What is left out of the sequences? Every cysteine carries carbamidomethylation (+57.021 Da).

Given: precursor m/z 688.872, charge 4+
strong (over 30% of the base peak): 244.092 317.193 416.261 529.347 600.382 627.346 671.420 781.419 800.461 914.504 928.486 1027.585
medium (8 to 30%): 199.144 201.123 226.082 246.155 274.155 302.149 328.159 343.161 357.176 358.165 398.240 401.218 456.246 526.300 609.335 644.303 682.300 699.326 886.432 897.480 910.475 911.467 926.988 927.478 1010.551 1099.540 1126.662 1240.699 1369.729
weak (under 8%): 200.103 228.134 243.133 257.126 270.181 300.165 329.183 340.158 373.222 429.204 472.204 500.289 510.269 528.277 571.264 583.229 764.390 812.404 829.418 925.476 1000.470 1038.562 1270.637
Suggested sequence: VVAQQTPGFVGADLENVLNEAALVAAR
Conf.: very high, 99%
Modified residues: none
Monoisotopic mass: 2751.4555 Da
Explained intensity: 80%
Backbone bonds with an ion: 19 of 26
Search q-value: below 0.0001
Observed mass: 2751.459 Da
Order taken from the database: P7-G8, V10-D13, L14-E15, A26-R27
Assigned peaks:
199.144	b2
200.103	internal AQ
226.082	internal EN-H2O
228.134	internal LN
243.133	internal LE
244.092	internal EN
246.155	y2
257.126	internal QQ
270.181	b3
300.165	y3-NH3
302.149	internal PGF
317.193	y3
328.159	internal AQQ
343.161	internal ENV
357.176	internal LEN
398.240	b4
401.218	internal PGFV
416.261	y4
456.246	internal LENV
472.204	internal DLEN
526.300	b5
529.347	y5
600.382	y6
609.335	b6-H2O
627.346	b6
671.420	y7
764.390	b8-NH3
781.419	b8
800.461	y8
897.480	y9-NH3
910.475	b9-H2O
911.467	b9-NH3
914.504	y9
928.486	b9
1027.585	y10
1126.662	y11
1240.699	y12
1270.637	b13

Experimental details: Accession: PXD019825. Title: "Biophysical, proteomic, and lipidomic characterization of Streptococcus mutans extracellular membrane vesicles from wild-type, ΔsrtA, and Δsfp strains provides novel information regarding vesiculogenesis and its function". Sample from Streptococcus mutans serotype C. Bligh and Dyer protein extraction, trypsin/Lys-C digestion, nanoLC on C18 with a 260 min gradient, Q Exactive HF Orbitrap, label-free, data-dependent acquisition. Proteins were proteolysed with trypsin. Instrument for these spectra: Q Exactive HF.